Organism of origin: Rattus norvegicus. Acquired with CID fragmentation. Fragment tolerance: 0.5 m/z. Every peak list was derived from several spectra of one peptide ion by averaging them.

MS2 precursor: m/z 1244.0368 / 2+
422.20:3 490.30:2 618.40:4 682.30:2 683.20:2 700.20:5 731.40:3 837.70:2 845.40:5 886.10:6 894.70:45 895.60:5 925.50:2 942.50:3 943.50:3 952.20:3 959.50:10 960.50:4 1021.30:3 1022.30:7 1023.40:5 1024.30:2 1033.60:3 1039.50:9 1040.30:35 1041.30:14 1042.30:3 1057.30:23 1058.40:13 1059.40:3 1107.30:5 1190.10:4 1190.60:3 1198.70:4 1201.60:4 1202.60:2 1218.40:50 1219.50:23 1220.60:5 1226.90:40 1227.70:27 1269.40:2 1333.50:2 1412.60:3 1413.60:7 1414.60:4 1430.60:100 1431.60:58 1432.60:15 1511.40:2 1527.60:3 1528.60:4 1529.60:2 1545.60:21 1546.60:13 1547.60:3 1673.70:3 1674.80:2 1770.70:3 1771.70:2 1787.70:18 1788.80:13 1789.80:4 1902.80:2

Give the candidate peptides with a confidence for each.
C(+57.02)NFYDNKDPDC(+57.02)VNNLQEVSR (very high, 99%)

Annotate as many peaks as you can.
ion	m/z
b3	422.20
y4	490.30
y5	618.40
b5	700.20
y6	731.40
y7	845.40
y15++	894.70
y8	959.50
y8 iso1	960.50
y17++	1033.60
b8-H2O	1039.50
b8-NH3	1040.30
b8-NH3 iso1	1041.30
b8	1057.30
y10-NH3	1201.60
y10-NH3 iso1	1202.60
y10	1218.40
y10 iso1	1219.50
b10	1269.40
y11	1333.50
y12-H2O	1412.60
y12-NH3	1413.60
y12-NH3 iso1	1414.60
y12	1430.60
y12 iso1	1431.60
b12-NH3	1511.40
y13-H2O	1527.60
y13	1545.60
y13 iso1	1546.60
y14	1673.70
y14 iso1	1674.80
y15-NH3	1770.70
y15-NH3 iso1	1771.70
y15	1787.70
y15 iso1	1788.80
y16	1902.80

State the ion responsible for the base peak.
For m/z 1430.60, the assignment is y12: the last 12 residues (PDCVNNLQEVSR), charge 1+.

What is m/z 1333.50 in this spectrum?
The m/z 1333.50 peak is y11, meaning the last 11 residues (DCVNNLQEVSR), charge 1+.

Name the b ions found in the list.
b3, b5, b8 and b10.

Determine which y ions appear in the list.
y4, y5, y6, y7, y8, y10, y11, y12, y13, y14, y15, y16 and y17.